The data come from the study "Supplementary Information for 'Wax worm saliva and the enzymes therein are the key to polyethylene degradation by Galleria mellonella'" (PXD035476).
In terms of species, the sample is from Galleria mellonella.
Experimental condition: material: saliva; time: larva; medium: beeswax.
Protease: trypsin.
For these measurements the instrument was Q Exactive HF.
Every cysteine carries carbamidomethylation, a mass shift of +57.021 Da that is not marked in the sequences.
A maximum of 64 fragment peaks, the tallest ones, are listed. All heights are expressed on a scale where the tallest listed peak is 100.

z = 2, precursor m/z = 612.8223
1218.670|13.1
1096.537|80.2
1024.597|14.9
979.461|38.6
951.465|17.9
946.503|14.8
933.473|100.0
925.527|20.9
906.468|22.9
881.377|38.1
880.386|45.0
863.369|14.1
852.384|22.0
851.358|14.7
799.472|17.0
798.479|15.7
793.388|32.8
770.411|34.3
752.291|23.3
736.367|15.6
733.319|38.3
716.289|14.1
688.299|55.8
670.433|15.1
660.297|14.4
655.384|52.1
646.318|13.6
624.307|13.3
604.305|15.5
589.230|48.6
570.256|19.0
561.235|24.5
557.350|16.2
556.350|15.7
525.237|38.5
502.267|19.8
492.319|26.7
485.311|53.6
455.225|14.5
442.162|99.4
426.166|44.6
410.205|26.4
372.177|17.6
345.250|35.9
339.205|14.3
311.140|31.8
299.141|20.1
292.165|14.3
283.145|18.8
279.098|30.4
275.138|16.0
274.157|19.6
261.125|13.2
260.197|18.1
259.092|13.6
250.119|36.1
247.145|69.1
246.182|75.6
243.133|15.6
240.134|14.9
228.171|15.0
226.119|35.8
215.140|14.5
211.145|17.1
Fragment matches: y2-H2O+ (228.171), y2+ (246.182), b2-H2O+ (274.157), b2-NH3+ (275.138), b2+ (292.165), y3+ (345.250), YFV internal (410.205), DYF internal (426.166), YYD internal (442.162), b3+ (455.225), y4+ (492.319), DYFV internal (525.237), b4+ (570.256), YDYF internal (589.230), precursor-NH3++ (604.305), y5+ (655.384), b5-NH3+ (716.289), b5+ (733.319), y6+ (770.411), b6-NH3+ (863.369), b6+ (880.386), y7+ (933.473), a7+ (951.465), b7+ (979.461), y8+ (1096.537)
Proposed sequence: KYYDYFVVK (0.99)
Elemental formula: C62H85N11O15 | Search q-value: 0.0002 | Source protein: Apolipophorin isoform X1 (LOC113521068, A0A6J1X726) | Location: 1694-1702 | Protein's organism: Galleria mellonella | Residues the ladder does not order: V8-K9